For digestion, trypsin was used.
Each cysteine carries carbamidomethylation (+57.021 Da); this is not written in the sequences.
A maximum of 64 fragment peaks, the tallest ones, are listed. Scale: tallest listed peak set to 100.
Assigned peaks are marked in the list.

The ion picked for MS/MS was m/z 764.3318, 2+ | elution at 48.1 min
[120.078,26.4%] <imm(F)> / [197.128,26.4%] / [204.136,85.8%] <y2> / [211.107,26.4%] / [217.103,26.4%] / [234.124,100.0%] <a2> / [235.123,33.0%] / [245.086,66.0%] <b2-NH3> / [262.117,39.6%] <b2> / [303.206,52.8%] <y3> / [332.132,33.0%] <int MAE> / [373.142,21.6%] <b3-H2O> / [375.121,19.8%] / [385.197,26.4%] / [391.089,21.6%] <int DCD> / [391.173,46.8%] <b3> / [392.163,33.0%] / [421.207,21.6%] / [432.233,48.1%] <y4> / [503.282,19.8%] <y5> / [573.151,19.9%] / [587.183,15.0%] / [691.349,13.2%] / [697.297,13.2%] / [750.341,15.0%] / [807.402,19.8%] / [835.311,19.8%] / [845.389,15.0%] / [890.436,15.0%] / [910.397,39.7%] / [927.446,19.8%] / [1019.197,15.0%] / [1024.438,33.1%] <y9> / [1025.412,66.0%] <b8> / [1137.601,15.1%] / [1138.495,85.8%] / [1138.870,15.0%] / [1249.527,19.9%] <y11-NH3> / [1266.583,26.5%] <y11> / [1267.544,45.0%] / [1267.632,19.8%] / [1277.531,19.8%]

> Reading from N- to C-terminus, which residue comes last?
The residue is lysine (K).

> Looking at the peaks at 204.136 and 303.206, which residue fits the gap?
The spacing comes out at 99.070. That corresponds to valine (V), residue mass 99.068.

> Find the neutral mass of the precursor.
It is 1526.649 Da, since (m/z − 1.00728) × 2 gives that value.

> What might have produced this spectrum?
NFELDCDMAEVGK
Confidence in the match: 99%
Close rivals: none in contention